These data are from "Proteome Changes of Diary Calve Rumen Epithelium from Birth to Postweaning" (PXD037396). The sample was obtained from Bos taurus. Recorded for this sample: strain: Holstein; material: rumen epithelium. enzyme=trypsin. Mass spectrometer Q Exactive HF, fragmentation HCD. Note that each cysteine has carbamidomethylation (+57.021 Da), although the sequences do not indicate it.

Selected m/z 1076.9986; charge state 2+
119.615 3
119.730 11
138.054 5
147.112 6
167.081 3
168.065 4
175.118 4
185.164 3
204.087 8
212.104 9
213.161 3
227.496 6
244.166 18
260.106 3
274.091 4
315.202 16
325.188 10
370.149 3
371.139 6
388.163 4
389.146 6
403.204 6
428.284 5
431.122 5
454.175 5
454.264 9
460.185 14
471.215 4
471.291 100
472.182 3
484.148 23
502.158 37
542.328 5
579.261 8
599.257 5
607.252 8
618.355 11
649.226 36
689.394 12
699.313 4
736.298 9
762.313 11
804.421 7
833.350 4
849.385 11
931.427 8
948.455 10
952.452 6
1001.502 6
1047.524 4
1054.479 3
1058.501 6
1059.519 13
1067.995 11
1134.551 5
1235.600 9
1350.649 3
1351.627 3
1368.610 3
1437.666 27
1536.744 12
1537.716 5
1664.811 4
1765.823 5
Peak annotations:
- 175.118: y1 +R
- 403.204: y3 +NN
- 736.298: y6 +SMD
- 849.385: y7 +L
- 948.455: y8 +V
- 1047.524: y9 +V
- 1134.551: y10 +S
- 1235.600: y11 +T
- 1350.649: y12 +D
- 1437.666: y13 +S
- 1536.744: y14 +V
- 1664.811: y15 +Q
- 1765.823: y16 +T
- 260.106: b2 +QM
- 388.163: b3 +Q
- 931.427: y8-17
- 370.149: b3-18
- 371.139: b3-17
- 472.182: b4-17
- 599.257: b5-18
- 699.313: b6-17
- 1067.995: precursor-18^2+
ID: QMQTQVSDTSVVLSMDNNR
Confidence: high, 99%
Other candidates: none found
Mods: none
Elemental formula: C85H145N27O34S2
Error: -2.9 ppm
Matched intensity: 25%
Bond coverage: 14 of 18
Source protein: KRT4 protein (KRT4, A4IFP2)
Protein positions: 292-310
Species: Bos taurus
Neutral mass: 2151.983 Da
Termini: one end was not made by the enzyme
Stretches of unproven order: Q1-M2, S14-D16